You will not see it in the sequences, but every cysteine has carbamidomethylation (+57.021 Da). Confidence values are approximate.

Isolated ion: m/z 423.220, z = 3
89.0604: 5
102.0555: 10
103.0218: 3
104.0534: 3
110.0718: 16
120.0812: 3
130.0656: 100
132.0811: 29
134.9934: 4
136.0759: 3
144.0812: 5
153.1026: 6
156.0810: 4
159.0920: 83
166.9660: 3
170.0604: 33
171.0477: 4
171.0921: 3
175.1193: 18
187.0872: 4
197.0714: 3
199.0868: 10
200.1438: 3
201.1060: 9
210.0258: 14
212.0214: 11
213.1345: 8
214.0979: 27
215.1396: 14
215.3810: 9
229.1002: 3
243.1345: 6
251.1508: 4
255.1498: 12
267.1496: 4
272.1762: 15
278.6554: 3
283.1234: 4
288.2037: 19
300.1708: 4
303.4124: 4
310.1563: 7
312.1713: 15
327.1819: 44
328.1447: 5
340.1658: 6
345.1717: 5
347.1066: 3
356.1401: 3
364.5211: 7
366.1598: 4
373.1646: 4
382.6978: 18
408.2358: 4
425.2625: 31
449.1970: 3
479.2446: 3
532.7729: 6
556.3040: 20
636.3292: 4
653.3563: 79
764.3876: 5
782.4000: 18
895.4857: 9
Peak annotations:
y1+ +R	175.1193
y2+ +L	288.2037
y3+ +H	425.2625
y3++	213.1345
y4+ +M	556.3040
y4++	278.6554
y5+ +P	653.3563
y5++	327.1819
y6+ +E	782.4000
y7+ +L	895.4857
b2+ +WW	373.1646
y3-NH3+	408.2358
y5-NH3+	636.3292
y6-H2O+	764.3876
y6-H2O++	382.6978
y8-NH3++	532.7729
a2+	345.1717
internal PM-CO	201.1060
internal LE-CO	215.1396
internal PM	229.1002
internal LE	243.1345
internal HL	251.1508
internal WL-CO	272.1762
internal WL	300.1708
internal PMH	366.1598
internal PMHL	479.2446
imm E	102.0555
imm M	104.0534
imm H	110.0718
imm W	159.0920
Suggested sequence: WWLEPMHLR
Confidence: 99%
PTMs: none; Calculated mass: 1266.6332 Da; Explained intensity: 57%; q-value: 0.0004; Protein match: Phosphohistidine phosphatase SixA (NITINOP_2310, A0A0S4KZY8); Taxon: Candidatus Nitrospira; Neutral mass: 1266.638 Da; Stretches of unproven order: none

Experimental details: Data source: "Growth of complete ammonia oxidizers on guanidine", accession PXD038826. Source organism: Candidatus Nitrospira inopinata. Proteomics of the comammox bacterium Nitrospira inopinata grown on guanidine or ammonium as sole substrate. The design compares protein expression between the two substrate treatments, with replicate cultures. Digestion of the proteins employed trypsin. Peptides were fragmented with HCD and the spectra were recorded on Q Exactive HF.